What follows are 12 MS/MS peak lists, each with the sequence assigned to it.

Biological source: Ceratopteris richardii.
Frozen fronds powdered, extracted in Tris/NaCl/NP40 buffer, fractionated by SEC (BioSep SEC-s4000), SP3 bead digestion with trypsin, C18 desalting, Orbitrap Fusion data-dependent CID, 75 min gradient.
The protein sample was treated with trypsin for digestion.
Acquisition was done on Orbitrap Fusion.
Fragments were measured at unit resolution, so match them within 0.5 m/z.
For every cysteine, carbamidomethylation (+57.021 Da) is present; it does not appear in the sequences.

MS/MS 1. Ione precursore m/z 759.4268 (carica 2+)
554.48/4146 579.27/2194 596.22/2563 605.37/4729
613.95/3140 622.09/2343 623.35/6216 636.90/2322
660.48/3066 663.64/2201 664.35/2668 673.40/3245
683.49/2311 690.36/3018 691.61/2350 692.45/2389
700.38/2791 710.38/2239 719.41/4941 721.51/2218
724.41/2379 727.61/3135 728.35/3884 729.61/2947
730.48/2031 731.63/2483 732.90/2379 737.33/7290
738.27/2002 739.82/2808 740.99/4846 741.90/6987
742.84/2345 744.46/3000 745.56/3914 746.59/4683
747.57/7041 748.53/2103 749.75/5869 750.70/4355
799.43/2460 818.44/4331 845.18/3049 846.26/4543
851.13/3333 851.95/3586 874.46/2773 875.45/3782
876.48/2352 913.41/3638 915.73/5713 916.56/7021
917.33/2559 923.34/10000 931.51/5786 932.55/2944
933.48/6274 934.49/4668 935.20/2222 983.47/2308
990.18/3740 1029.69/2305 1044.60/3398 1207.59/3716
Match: NPVYIIVNPGIYR
Conf.: high, 90%
Competing matches: n/a
Fragment matches: y5 = 605.37, y6 = 719.41, y7 = 818.44, y8 = 931.51, y9 = 1044.60, y10 = 1207.59, b6 = 700.38, b7 = 799.43, b8 = 913.41, y8 iso1 = 932.55

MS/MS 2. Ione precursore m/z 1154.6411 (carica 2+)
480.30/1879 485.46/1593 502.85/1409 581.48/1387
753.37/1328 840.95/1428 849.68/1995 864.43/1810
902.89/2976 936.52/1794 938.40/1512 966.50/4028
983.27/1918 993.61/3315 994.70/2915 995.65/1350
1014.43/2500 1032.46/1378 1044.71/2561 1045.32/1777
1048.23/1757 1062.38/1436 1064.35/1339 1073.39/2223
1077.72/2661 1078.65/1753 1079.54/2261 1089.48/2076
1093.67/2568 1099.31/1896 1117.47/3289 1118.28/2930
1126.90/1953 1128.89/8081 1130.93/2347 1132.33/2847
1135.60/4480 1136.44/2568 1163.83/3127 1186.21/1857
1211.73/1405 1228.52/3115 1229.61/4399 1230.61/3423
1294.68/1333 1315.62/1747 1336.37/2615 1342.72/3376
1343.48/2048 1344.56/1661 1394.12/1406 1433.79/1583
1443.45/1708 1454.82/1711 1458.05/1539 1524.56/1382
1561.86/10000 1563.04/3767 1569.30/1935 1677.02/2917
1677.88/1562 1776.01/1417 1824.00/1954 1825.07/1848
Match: SFAAVGVDPAVMGIGPAVAIPAAVK
Conf.: high, 90%
Competing matches: n/a
Fragment matches: y5 = 485.46, y10 = 936.52, y11 = 993.61, y13 = 1163.83, y14 = 1294.68, y17 = 1561.86, y18 = 1677.02, y19 = 1776.01, y21^2 = 966.50, b11 = 1014.43, b14 = 1315.62, b20 = 1824.00, y17 iso1 = 1563.04, y18 iso1 = 1677.88, b20 iso1 = 1825.07

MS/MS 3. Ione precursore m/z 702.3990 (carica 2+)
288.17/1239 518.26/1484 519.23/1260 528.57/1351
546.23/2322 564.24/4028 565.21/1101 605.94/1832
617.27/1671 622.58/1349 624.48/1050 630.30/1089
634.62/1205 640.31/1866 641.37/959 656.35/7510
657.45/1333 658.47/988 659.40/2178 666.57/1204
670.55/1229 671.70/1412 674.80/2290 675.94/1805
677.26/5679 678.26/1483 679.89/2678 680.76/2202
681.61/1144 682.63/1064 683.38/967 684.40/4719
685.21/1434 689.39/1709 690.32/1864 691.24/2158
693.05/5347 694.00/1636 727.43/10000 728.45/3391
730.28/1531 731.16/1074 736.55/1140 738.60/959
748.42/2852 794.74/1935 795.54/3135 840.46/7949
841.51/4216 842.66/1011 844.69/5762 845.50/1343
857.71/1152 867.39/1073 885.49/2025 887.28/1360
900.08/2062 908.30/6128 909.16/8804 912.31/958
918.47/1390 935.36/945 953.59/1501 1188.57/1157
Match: TSDFLIAPIIASR
Conf.: high, 90%
Competing matches: n/a
Fragment matches: y6 = 656.35, y7 = 727.43, y8 = 840.46, y9 = 953.59, b5 = 564.24, b6 = 677.26, b7 = 748.42, b5-H2O = 546.23, b7-H2O = 730.28, prec-H2O^2 = 693.05, b5 iso1 = 565.21, y6 iso1 = 657.45, b6 iso1 = 678.26, y7 iso1 = 728.45, y8 iso1 = 841.51

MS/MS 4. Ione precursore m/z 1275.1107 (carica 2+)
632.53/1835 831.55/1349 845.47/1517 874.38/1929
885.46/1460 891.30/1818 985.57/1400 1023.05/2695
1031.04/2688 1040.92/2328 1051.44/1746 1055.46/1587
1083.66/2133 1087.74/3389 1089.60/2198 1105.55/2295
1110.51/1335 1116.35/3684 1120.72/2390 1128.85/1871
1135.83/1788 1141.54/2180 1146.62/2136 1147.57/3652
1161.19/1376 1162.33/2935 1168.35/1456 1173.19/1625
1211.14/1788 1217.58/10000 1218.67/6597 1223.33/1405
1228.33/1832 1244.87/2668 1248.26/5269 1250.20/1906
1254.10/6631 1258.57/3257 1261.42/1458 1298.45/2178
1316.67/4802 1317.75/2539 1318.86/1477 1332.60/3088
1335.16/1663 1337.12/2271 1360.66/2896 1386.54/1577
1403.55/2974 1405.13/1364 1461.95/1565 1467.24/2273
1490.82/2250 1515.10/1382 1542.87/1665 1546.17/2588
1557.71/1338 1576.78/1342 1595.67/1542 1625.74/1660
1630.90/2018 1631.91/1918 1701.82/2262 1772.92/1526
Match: NANAYDQAASNLVAGNTLEQTVER
Conf.: high, 90%
Competing matches: n/a
Fragment matches: y7 = 874.38, y9 = 1089.60, y10 = 1146.62, y11 = 1217.58, y12 = 1316.67, y15 = 1630.90, y16 = 1701.82, y17 = 1772.92, b13 = 1332.60, b14 = 1403.55, b14-NH3 = 1386.54, b16-NH3 = 1557.71, a9 = 891.30, y11 iso1 = 1218.67, y12 iso1 = 1317.75, y15 iso1 = 1631.91

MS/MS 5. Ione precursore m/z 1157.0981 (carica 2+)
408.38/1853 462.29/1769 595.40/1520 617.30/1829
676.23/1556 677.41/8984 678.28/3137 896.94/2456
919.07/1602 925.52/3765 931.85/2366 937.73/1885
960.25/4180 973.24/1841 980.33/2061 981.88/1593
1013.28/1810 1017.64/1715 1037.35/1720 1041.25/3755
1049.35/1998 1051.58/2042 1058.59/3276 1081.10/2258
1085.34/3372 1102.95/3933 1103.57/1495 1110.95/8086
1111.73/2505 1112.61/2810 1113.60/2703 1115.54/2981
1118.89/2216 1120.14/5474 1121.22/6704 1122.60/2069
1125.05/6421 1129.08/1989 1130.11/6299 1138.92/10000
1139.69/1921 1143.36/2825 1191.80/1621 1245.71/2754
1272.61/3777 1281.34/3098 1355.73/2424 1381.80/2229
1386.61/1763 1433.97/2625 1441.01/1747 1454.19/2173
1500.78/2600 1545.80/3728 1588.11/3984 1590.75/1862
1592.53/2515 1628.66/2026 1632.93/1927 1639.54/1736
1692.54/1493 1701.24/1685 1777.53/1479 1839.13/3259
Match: M[+15.9949]EPTPIELAAESLQLGELVEK
Conf.: high, 90%
Competing matches: n/a
Fragment matches: y5 = 617.30, y10 = 1115.54, y13 = 1386.61, y15 = 1628.66, y17 = 1839.13, b9-H2O = 980.33, b10-H2O = 1051.58

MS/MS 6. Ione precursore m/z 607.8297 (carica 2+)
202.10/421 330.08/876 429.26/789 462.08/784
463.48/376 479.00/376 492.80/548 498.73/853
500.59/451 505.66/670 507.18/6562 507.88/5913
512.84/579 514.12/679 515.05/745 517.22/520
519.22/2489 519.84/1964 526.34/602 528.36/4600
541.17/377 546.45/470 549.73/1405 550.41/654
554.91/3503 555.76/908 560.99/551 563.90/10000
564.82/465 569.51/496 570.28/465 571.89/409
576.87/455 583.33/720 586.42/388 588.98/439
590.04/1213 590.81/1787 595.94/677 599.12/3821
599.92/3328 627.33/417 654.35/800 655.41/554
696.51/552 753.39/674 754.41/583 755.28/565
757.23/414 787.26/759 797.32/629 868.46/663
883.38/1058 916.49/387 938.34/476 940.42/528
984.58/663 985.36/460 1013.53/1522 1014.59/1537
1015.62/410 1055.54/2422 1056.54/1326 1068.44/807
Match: SNPYVHELKK
Conf.: very high, 99%
Competing matches: n/a
Fragment matches: y4 = 517.22, y5 = 654.35, y6 = 753.39, y7 = 916.49, y8 = 1013.53, y8^2 = 507.18, b2 = 202.10, b4 = 462.08, b8 = 940.42, b9 = 1068.44, prec-H2O^2 = 599.12

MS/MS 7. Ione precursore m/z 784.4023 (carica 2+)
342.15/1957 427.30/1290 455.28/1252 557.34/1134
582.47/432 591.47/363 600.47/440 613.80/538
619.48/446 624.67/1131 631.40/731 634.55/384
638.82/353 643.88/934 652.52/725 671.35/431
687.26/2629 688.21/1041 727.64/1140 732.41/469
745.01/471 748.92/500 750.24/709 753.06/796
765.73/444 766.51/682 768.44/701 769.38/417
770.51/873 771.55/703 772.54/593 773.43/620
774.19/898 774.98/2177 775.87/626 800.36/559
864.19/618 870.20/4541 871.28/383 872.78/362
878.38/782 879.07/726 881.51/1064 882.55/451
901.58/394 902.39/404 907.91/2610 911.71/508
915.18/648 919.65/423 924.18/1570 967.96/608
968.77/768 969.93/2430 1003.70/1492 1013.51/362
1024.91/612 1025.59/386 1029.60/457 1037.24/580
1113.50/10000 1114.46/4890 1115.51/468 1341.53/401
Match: LLDIPDTLPDGENR
Conf.: very high, 99%
Competing matches: n/a
Fragment matches: y6 = 687.26, y7 = 800.36, y10 = 1113.50, y10^2 = 557.34, y11^2 = 613.80, y12 = 1341.53, y12^2 = 671.35, b3 = 342.15, b4 = 455.28, b7 = 768.44, b8 = 881.51, a4 = 427.30, y6 iso1 = 688.21, b7 iso1 = 769.38, b8 iso1 = 882.55, y10 iso1 = 1114.46

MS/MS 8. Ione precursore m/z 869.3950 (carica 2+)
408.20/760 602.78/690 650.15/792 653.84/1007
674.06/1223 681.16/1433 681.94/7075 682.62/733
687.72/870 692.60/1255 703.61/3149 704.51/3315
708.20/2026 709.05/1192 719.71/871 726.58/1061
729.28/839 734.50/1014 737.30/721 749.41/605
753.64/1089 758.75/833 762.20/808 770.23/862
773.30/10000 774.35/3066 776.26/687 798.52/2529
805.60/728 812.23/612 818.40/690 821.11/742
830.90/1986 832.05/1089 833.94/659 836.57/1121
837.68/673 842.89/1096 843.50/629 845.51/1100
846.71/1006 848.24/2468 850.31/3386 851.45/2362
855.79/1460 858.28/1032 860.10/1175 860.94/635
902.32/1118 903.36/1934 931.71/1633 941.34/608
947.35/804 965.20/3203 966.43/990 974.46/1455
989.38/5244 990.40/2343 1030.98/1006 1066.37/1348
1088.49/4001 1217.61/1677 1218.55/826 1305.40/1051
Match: YEDIEVSEPSEGEVR
Conf.: high, 90%
Competing matches: n/a
Fragment matches: y7 = 773.30, y8 = 902.32, y9 = 989.38, y10 = 1088.49, y11 = 1217.61, b3 = 408.20, b5 = 650.15, b6 = 749.41, b8 = 965.20, b7-H2O = 818.40, b8-H2O = 947.35, y7 iso1 = 774.35, y9 iso1 = 990.40, y11 iso1 = 1218.55

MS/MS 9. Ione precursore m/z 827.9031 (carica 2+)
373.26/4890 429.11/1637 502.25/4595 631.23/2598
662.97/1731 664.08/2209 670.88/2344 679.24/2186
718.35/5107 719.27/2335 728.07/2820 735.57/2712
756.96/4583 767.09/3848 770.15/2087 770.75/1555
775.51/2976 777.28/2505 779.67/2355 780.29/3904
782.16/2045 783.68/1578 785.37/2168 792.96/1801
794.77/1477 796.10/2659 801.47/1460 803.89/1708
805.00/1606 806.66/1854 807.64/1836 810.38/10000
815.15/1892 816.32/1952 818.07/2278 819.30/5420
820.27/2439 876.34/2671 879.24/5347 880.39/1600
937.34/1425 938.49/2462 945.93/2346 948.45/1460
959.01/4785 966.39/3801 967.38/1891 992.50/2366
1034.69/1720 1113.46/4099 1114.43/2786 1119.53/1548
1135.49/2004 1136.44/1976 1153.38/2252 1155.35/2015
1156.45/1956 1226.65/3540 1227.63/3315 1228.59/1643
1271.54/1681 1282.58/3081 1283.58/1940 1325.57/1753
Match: SLEVIM[+15.9949]FTSEEPTR
Conf.: very high, 99%
Competing matches: n/a
Fragment matches: y3 = 373.26, y4 = 502.25, y5 = 631.23, y6 = 718.35, y8 = 966.39, y9 = 1113.46, y10 = 1226.65, y11 = 1325.57, y12^2 = 728.07, b4 = 429.11, b8 = 937.34, b10 = 1153.38, b11 = 1282.58, y8-H2O = 948.45, b10-H2O = 1135.49, y6 iso1 = 719.27, y8 iso1 = 967.38, y9 iso1 = 1114.43, y10 iso1 = 1227.63, b11 iso1 = 1283.58

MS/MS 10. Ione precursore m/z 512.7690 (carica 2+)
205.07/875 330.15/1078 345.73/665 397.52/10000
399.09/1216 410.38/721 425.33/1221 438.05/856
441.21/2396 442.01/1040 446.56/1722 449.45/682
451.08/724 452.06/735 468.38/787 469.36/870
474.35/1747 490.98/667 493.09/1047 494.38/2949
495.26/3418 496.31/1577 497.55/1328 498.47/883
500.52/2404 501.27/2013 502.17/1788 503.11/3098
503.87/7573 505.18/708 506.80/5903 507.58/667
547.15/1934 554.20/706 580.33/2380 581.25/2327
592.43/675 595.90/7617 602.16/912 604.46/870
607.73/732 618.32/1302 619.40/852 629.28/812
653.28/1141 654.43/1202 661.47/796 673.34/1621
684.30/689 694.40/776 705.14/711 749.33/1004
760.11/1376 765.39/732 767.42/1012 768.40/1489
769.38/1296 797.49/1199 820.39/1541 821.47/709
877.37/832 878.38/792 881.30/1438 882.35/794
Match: FGAMTWAIK
Conf.: high, 90%
Competing matches: n/a
Fragment matches: y5 = 618.32, y6 = 749.33, y7 = 820.39, y8 = 877.37, b2 = 205.07, b6 = 694.40, b7 = 765.39, prec-H2O^2 = 503.87, y7 iso1 = 821.47

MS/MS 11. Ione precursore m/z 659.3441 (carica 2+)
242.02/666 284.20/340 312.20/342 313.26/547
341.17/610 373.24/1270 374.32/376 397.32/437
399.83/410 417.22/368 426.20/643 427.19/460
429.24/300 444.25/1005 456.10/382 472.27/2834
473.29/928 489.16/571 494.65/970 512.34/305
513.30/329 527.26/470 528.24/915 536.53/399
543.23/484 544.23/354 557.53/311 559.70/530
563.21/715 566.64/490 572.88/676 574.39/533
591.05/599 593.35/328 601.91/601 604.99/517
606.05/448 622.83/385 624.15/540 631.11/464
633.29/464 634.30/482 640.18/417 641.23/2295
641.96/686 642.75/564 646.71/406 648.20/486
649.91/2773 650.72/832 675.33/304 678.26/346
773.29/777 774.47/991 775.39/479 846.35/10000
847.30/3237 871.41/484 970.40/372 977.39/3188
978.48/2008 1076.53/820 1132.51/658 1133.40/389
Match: VAAVMPASSSIER
Conf.: very high, 99%
Competing matches: n/a
Fragment matches: y3 = 417.22, y6 = 678.26, y8 = 846.35, y9 = 977.39, y10 = 1076.53, b3 = 242.02, b4 = 341.17, b5 = 472.27, b7 = 640.18, a4 = 313.26, a5 = 444.25, b5 iso1 = 473.29, y8 iso1 = 847.30, y9 iso1 = 978.48

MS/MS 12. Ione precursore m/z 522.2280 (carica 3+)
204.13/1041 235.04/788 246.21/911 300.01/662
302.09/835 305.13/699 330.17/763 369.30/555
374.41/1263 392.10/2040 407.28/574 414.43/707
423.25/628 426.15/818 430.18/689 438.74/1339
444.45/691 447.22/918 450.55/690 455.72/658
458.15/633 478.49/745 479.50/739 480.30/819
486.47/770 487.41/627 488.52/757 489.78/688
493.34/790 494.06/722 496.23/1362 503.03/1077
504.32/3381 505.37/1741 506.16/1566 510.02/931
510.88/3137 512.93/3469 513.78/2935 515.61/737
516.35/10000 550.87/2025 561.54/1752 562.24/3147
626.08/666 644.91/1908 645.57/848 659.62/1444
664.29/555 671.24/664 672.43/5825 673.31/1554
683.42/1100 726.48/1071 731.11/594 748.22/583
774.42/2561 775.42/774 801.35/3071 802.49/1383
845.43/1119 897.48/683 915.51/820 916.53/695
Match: QADQMDKWDQDGK
Conf.: very high, 99%
Competing matches: n/a
Fragment matches: y2 = 204.13, y4 = 447.22, y5 = 562.24, y6 = 748.22, y7^2 = 438.74, y8^2 = 496.23, y11^2 = 683.42, y3-NH3 = 302.09, b4-NH3 = 426.15, b6-H2O = 671.24, b9-H2O^2 = 550.87, b11-H2O^2 = 672.43, prec-H2O^3 = 516.35